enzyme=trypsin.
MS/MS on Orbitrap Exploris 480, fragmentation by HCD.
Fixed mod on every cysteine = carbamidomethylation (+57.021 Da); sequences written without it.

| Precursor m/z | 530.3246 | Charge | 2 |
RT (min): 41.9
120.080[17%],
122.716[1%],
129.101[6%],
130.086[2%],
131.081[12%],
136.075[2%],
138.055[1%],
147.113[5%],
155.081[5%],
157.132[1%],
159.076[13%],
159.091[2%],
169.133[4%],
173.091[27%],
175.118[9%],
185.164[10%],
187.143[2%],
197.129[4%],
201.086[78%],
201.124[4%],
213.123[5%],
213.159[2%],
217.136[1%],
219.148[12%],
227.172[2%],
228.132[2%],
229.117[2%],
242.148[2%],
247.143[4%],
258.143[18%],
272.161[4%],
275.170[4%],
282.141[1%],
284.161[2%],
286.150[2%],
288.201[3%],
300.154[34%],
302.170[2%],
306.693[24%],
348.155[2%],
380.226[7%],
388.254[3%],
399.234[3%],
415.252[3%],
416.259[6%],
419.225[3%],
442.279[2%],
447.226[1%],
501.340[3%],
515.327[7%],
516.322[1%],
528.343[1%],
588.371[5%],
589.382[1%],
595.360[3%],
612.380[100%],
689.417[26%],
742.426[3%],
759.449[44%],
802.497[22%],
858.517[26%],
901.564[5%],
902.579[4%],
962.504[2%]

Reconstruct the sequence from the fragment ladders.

Precursor (2+) at m/z 530.3246: neutral mass 1058.635 Da.

Starting from water plus a proton (19.018), the y series reads from the C-terminus:
y1 147.113: +128.095 = K
y2 275.170: +128.057 = Q
y3 388.254: +113.084 = L/I
y4 501.340: +113.086 = L/I
y5 588.371: +87.031 = S
y6 689.417: +101.046 = T
y7 802.497: +113.080 = L/I
y8 901.564: +99.067 = V
The last y ion falls 158.08 short of MH+, which corresponds to a gap that fits A + S, or G + T (order open)

b ladder, starting at 1.007 for a proton, read from the N-terminus:
b2 159.076: +158.069 = a gap that fits A + S, or G + T (order open)
b3 258.143: +99.067 = V

So far the sequence reads (158.069 Da)VLTSLLQK, with masses in place of the unread parts. I and L are not distinguished.

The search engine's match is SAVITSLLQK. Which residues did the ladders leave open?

- SA: calculated 158.069, observed 158.069
The whole peptide comes to 1058.634 Da, against 1058.635 measured.

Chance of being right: 0.99
What each peak is:
y1-H2O 129.10
y1-NH3 130.09
a2 131.08
y1 147.11
b2 159.08
b3 258.14
y2 275.17
y3 388.25
y8-H2O(2+) 442.28
y4 501.34
y5 588.37
y6 689.42
y7 802.50
y8 901.56